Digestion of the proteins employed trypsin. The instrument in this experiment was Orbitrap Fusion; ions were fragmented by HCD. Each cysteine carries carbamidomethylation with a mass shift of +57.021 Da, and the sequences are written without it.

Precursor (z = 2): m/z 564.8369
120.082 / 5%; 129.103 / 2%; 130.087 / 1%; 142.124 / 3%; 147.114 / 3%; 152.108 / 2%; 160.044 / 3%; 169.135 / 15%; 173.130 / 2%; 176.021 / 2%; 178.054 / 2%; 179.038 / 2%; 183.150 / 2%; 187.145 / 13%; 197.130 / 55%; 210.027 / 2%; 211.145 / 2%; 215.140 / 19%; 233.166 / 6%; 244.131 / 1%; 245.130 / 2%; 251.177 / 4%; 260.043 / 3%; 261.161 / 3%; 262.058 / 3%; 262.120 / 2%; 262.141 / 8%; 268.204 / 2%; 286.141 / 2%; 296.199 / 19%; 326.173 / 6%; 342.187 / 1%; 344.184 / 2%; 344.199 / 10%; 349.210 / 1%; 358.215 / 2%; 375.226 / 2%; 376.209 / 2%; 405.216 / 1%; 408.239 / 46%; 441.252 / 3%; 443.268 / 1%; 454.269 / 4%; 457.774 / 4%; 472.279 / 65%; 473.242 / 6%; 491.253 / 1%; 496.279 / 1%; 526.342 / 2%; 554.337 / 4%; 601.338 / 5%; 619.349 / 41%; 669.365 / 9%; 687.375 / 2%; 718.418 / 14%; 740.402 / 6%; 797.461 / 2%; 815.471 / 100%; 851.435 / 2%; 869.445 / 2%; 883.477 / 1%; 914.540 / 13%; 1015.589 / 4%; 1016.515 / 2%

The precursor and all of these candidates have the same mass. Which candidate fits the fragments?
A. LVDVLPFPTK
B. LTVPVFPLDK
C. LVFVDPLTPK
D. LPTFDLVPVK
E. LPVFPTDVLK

(B)

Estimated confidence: 99%
What each peak is:
120.08 → F immonium
129.10 → y1-H2O
130.09 → y1-NH3
147.11 → y1
183.15 → internal PL-CO
187.15 → a2
197.13 → b2-H2O
211.15 → internal PL
215.14 → b2
244.13 → y2-H2O
245.13 → internal FP
262.14 → y2
296.20 → b3-H2O
326.17 → internal PLD
344.20 → internal PVF
358.22 → internal FPL
375.23 → y3
408.24 → y7^2
441.25 → internal PVFP
443.27 → internal VPVF
454.27 → y4-H2O
457.77 → y8^2
472.28 → y4
473.24 → internal FPLD
554.34 → internal PVFPL
601.34 → y5-H2O
619.35 → y5
669.37 → internal PVFPLD
718.42 → y6
797.46 → y7-H2O
815.47 → y7
914.54 → y8
1015.59 → y9